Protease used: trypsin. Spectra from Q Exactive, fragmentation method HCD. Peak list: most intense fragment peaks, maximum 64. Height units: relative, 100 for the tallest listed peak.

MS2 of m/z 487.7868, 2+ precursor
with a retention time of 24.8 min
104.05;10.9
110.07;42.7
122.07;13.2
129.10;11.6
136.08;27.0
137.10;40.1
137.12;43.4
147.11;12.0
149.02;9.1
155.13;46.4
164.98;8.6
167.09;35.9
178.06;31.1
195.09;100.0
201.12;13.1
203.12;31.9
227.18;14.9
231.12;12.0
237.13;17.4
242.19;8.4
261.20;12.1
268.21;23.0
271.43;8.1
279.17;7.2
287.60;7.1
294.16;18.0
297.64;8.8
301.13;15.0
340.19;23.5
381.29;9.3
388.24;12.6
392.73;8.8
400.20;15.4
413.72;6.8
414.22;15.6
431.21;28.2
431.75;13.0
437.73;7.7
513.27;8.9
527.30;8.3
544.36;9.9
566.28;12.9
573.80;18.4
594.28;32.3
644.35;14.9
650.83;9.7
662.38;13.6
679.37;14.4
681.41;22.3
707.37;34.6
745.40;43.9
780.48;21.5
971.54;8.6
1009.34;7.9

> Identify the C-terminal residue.
Lysine (K).

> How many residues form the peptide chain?
Residue count: 8.

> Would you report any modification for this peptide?
Yes, it bears a heavy SILAC label on K8.

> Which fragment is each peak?
y1 +K(+8) 155.13
y2 +I 268.21
y3 +L 381.29
y4 +Y 544.36
y5 +H 681.41
y6 +V 780.48
b2 +GH 195.09
b3 +V 294.16
b4 +H 431.21
b5 +Y 594.28
b5++ 297.64
b6 +L 707.37
y1-H2O 137.12
a2 167.09
a5 566.28
a6 679.37
internal-LI 227.18
internal-HV 237.13
internal-HY 301.13
internal-VHY 400.20
internal-HYL 414.22
internal-HYLI 527.30
imm H 110.07
imm Y 136.08

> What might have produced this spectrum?
GHVHYLIK(+8), probability 0.99

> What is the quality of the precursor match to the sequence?
A theoretical m/z of 487.7867 puts the error at +0.2 ppm.

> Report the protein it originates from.
Chromodomain-helicase-DNA-binding protein 4 (CHD4, Q14839), residues 636 to 643.

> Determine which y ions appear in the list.
y1, y2, y3, y4, y5 and y6.